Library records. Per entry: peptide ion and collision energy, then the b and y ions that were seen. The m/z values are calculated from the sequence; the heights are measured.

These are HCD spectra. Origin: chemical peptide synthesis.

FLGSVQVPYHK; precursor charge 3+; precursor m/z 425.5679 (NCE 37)
147.113 ... 0.130 [y1]
261.160 ... 0.330 [b2]
272.648 ... 0.070 [y4²⁺]
284.172 ... 0.960 [y2]
318.181 ... 0.090 [b3]
405.213 ... 0.090 [b4]
447.235 ... 0.230 [y3]
504.282 ... 0.040 [b5]
544.288 ... 1.000 [y4]
643.356 ... 0.210 [y5]
771.415 ... 0.060 [y6]
870.483 ... 0.020 [y7]
1014.537 ... 0.020 [y9]

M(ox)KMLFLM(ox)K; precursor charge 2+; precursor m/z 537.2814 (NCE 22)
147.113 ... 0.290 [y1]
276.138 ... 0.600 [b2]
294.148 ... 0.230 [y2]
390.711 ... 0.030 [b6²⁺]
407.178 ... 0.320 [b3]
407.232 ... 0.210 [y3]
464.229 ... 0.150 [b7²⁺]
520.262 ... 0.270 [b4]
554.301 ... 0.420 [y4]
667.385 ... 0.440 [y5]
780.415 ... 0.180 [b6]
798.425 ... 1.000 [y6]
926.520 ... 0.070 [y7]
927.450 ... 0.290 [b7]

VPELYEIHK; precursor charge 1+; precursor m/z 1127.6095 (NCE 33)
284.172 ... 0.290 [y2]
397.256 ... 0.210 [y3]
439.255 ... 0.070 [b4]
526.298 ... 0.200 [y4]
602.318 ... 0.050 [b5]
689.362 ... 0.170 [y5]
731.361 ... 0.630 [b6]
802.446 ... 0.240 [y6]
844.445 ... 1.000 [b7]
931.488 ... 0.170 [y7]
981.504 ... 0.770 [b8]
1028.541 ... 0.110 [y8]

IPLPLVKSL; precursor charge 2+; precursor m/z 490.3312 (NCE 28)
132.102 ... 0.030 [y1]
211.144 ... 0.900 [b2]
219.134 ... 0.120 [y2]
324.228 ... 0.220 [b3]
328.721 ... 0.390 [y6²⁺]
347.229 ... 0.140 [y3]
385.263 ... 0.090 [y7²⁺]
421.281 ... 0.030 [b4]
424.784 ... 0.040 [b8²⁺]
433.789 ... 0.580 [y8²⁺]
446.297 ... 0.070 [y4]
534.365 ... 0.020 [b5]
559.381 ... 0.040 [y5]
633.433 ... 0.040 [b6]
656.434 ... 1.000 [y6]
761.528 ... 0.040 [b7]
769.518 ... 0.170 [y7]
866.571 ... 0.140 [y8]

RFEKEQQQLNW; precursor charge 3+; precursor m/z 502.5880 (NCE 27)
205.097 ... 0.960 [y1]
304.177 ... 0.070 [b2]
319.140 ... 0.210 [y2]
345.682 ... 0.020 [b5²⁺]
409.711 ... 0.100 [b6²⁺]
433.219 ... 0.320 [b3]
473.741 ... 0.140 [b7²⁺]
537.770 ... 0.520 [b8²⁺]
561.314 ... 0.100 [b4]
594.312 ... 0.480 [b9²⁺]
651.333 ... 1.000 [b10²⁺]
690.357 ... 0.080 [b5]
818.416 ... 0.080 [b6]
946.474 ... 0.070 [b7]

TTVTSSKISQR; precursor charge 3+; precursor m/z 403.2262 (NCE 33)
175.119 ... 0.220 [y1]
203.103 ... 0.210 [b2]
302.171 ... 0.020 [b3]
303.178 ... 0.080 [y2]
316.198 ... 0.080 [y5²⁺]
359.714 ... 0.140 [y6²⁺]
390.210 ... 0.670 [y3]
403.230 ... 0.400 [y7²⁺]
453.251 ... 0.020 [b9²⁺]
453.754 ... 0.630 [y8²⁺]
503.294 ... 1.000 [y4]
553.812 ... 0.070 [y10²⁺]
631.389 ... 0.260 [y5]
718.421 ... 0.390 [y6]
805.453 ... 0.550 [y7]
906.500 ... 0.410 [y8]

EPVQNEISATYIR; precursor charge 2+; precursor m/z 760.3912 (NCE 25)
175.119 ... 0.160 [y1]
227.103 ... 0.030 [b2]
288.203 ... 0.130 [y2]
326.171 ... 0.030 [b3]
451.266 ... 0.240 [y3]
454.230 ... 0.050 [b4]
552.314 ... 0.260 [y4]
568.273 ... 0.030 [b5]
597.809 ... 0.180 [y10²⁺]
623.351 ... 0.250 [y5]
647.344 ... 0.080 [y11²⁺]
695.870 ... 0.110 [y12²⁺]
697.315 ... 0.030 [b6]
710.383 ... 1.000 [y6]
810.399 ... 0.030 [b7]
823.467 ... 0.490 [y7]
952.510 ... 0.280 [y8]
1066.553 ... 0.400 [y9]
1194.611 ... 0.140 [y10]
1293.680 ... 0.050 [y11]

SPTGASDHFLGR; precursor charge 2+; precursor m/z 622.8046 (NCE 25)
175.119 ... 0.060 [y1]
185.092 ... 0.260 [b2]
232.140 ... 0.210 [y2]
286.140 ... 0.130 [b3]
343.161 ... 0.090 [b4]
345.224 ... 0.130 [y3]
414.198 ... 0.240 [b5]
416.209 ... 0.040 [y7²⁺]
451.728 ... 0.040 [y8²⁺]
480.238 ... 0.330 [y9²⁺]
492.293 ... 0.170 [y4]
501.230 ... 0.060 [b6]
530.762 ... 1.000 [y10²⁺]
535.749 ... 0.030 [b11²⁺]
579.289 ... 0.830 [y11²⁺]
616.257 ... 0.170 [b7]
629.352 ... 0.340 [y5]
744.379 ... 0.190 [y6]
753.316 ... 0.090 [b8]
831.411 ... 0.530 [y7]
900.385 ... 0.090 [b9]
902.448 ... 0.190 [y8]
959.469 ... 0.570 [y9]
1013.469 ... 0.120 [b10]
1060.517 ... 0.530 [y10]
1070.490 ... 0.040 [b11]

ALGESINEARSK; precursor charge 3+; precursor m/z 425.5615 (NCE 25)
185.128 ... 0.100 [b2]
352.688 ... 0.010 [y6²⁺]
409.230 ... 0.020 [y7²⁺]
452.746 ... 0.110 [y8²⁺]
461.283 ... 0.030 [y4]
517.267 ... 0.040 [y9²⁺]
545.778 ... 1.000 [y10²⁺]
590.326 ... 0.030 [y5]
602.320 ... 0.100 [y11²⁺]
704.369 ... 0.100 [y6]
817.453 ... 0.010 [y7]
904.485 ... 0.030 [y8]

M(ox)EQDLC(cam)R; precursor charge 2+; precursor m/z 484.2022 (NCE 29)
175.119 ... 0.290 [y1]
277.085 ... 0.210 [b2]
335.150 ... 0.440 [y2]
448.234 ... 0.500 [y3]
520.171 ... 0.050 [b4]
563.261 ... 0.840 [y4]
691.319 ... 1.000 [y5]
820.362 ... 0.300 [y6]

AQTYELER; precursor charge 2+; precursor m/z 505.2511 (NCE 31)
175.119 ... 0.100 [y1]
200.103 ... 0.290 [b2]
301.151 ... 0.050 [b3]
304.162 ... 0.040 [y2]
355.179 ... 0.020 [y5²⁺]
417.246 ... 0.120 [y3]
546.288 ... 0.190 [y4]
709.352 ... 0.310 [y5]
810.399 ... 1.000 [y6]

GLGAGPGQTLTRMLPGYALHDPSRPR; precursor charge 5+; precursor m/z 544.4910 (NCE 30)
171.113 ... 0.290 [b2]
175.119 ... 0.040 [y1]
228.134 ... 0.300 [b3]
243.133 ... 0.010 [y6³⁺]
272.172 ... 0.050 [y2]
299.171 ... 0.060 [b4]
306.682 ... 0.760 [y5²⁺]
350.193 ... 0.020 [y9³⁺]
356.193 ... 0.030 [b5]
364.196 ... 0.040 [y6²⁺]
432.725 ... 0.120 [y7²⁺]
455.906 ... 0.300 [y12³⁺]
489.267 ... 0.140 [y8²⁺]
524.786 ... 0.150 [y9²⁺]
589.314 ... 0.040 [y15³⁺]
606.318 ... 0.180 [y10²⁺]
612.358 ... 0.350 [y5]
622.997 ... 0.090 [y16³⁺]
634.828 ... 0.170 [y11²⁺]
660.691 ... 0.180 [y17³⁺]
683.355 ... 1.000 [y12²⁺]
694.374 ... 0.440 [y18³⁺]
727.385 ... 0.050 [y6]
735.381 ... 0.020 [b22³⁺]
737.060 ... 0.170 [y19³⁺]
739.897 ... 0.050 [y13²⁺]
756.067 ... 0.540 [y20³⁺]
788.418 ... 0.160 [y21³⁺]
805.417 ... 0.020 [y14²⁺]
807.425 ... 0.200 [y22³⁺]
864.443 ... 0.040 [y7]

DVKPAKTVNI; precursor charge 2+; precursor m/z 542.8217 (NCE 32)
132.102 ... 0.070 [y1]
215.103 ... 0.130 [b2]
246.145 ... 0.280 [y2]
343.198 ... 0.040 [b3]
345.213 ... 0.020 [y3]
370.719 ... 0.050 [b7²⁺]
371.727 ... 0.120 [y7²⁺]
420.253 ... 0.040 [b8²⁺]
435.774 ... 0.620 [y8²⁺]
440.250 ... 0.020 [b4]
446.261 ... 0.020 [y4]
477.274 ... 0.050 [b9²⁺]
485.308 ... 0.090 [y9²⁺]
511.287 ... 0.030 [b5]
574.356 ... 0.060 [y5]
639.382 ... 0.030 [b6]
645.393 ... 0.040 [y6]
740.430 ... 0.030 [b7]
742.446 ... 1.000 [y7]
839.499 ... 0.060 [b8]
870.541 ... 0.090 [y8]
953.541 ... 0.010 [b9]

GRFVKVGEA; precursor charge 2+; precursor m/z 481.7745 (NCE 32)
214.130 ... 0.130 [b2]
219.098 ... 0.080 [y2]
276.119 ... 0.140 [y3]
294.684 ... 0.030 [b5²⁺]
344.219 ... 0.300 [b6²⁺]
361.198 ... 0.100 [b3]
372.729 ... 0.220 [b7²⁺]
375.187 ... 0.070 [y4]
437.251 ... 0.320 [b8²⁺]
460.267 ... 0.630 [b4]
503.282 ... 0.130 [y5]
588.362 ... 1.000 [b5]
602.351 ... 0.040 [y6]
687.430 ... 0.470 [b6]
744.452 ... 0.210 [b7]
749.419 ... 0.080 [y7]
873.494 ... 0.030 [b8]